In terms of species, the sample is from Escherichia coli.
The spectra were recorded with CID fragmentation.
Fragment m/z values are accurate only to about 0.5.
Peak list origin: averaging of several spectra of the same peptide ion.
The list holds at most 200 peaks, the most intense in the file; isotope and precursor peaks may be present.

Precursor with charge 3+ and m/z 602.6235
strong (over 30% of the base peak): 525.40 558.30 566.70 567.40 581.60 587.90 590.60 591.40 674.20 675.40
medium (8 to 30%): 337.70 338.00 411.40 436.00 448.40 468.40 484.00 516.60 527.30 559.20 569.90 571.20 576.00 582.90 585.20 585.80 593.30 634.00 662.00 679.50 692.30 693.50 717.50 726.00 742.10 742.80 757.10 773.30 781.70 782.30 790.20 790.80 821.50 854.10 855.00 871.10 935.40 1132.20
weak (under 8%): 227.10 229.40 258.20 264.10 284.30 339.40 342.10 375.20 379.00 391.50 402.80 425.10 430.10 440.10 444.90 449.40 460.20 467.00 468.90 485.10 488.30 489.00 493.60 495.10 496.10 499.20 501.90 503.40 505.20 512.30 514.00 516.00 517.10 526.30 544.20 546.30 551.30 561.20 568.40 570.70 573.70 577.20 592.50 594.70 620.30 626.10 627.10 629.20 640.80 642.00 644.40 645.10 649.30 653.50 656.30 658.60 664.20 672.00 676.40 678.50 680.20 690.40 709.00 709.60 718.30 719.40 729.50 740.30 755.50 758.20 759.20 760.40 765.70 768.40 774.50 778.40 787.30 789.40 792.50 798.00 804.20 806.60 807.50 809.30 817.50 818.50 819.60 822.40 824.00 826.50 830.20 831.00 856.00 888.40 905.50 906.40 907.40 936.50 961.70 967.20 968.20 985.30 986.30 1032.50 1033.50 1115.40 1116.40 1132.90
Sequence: ILEQC(+57.02)LNNM(+15.99)PEGPFK (0.99)
Backbone bonds with an ion: 9 of 14 | Protein's organism: Escherichia coli | Order not shown by the fragments: P10-E11, G12-K15
Identified fragments: 227.10 b2, 337.70 y6^2, 411.40 y7^2, 436.00 b7^2, 468.40 y8^2, 484.00 b4, 485.10 b4 13C, 525.40 y9^2, 566.70 b9^2, 581.60 y10^2, 662.00 y11^2, 674.20 y6, 679.50 b11^2, 726.00 y12^2, 757.10 b6 or b13^2, 790.80 y13^2, 871.10 b7, 935.40 y8, 936.50 y8 13C, 985.30 b8, 986.30 b8 13C, 1132.20 b9